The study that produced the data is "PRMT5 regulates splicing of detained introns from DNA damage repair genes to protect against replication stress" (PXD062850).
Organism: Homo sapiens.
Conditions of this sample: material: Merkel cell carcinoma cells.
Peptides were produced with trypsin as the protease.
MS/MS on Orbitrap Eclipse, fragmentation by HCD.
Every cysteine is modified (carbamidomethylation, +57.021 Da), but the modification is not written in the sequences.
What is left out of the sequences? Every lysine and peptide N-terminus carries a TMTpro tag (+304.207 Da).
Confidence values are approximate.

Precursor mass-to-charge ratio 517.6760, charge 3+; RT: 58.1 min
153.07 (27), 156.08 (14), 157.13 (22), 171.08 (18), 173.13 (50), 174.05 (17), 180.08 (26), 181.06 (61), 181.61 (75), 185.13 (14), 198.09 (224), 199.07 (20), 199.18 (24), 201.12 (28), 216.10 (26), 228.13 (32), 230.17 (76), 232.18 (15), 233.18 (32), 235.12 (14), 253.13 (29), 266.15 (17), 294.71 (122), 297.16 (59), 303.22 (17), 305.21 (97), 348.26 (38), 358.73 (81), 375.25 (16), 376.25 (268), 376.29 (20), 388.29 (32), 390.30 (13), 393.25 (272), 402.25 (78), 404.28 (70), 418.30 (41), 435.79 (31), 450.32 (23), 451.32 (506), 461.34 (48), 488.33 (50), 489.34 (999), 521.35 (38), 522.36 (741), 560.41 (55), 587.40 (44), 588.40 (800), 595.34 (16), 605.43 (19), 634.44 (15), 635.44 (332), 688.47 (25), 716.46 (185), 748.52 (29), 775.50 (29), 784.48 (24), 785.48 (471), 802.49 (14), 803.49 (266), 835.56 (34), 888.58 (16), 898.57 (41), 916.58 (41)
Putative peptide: ALVQSLLAK
ID confidence: 99%
Also possible: none found
PTMs: only the fixed ones; Elemental formula: C59[13C]14H129N13[15N]4O18; Bond coverage: 8 of 8; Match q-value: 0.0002; Neutral mass: 1550.006 Da
Assignments:
| m/z | ion |
|---|---|
| 157.13 | LA-CO internal |
| 173.13 | SL-CO internal |
| 185.13 | LA internal |
| 198.09 | QS-H2O internal |
| 201.12 | SL internal |
| 216.10 | QS internal |
| 228.13 | VQ internal |
| 305.21 | intact tag |
| 348.26 | a1 |
| 376.25 | b1 |
| 451.32 | y1 |
| 461.34 | a2 |
| 489.34 | b2 |
| 522.36 | y2 |
| 560.41 | a3 |
| 588.40 | b3 |
| 635.44 | y3 |
| 688.47 | a4 |
| 716.46 | b4 |
| 748.52 | y4 |
| 775.50 | a5 |
| 785.48 | b5-H2O |
| 803.49 | b5 |
| 835.56 | y5 |
| 888.58 | a6 |
| 898.57 | b6-H2O |
| 916.58 | b6 |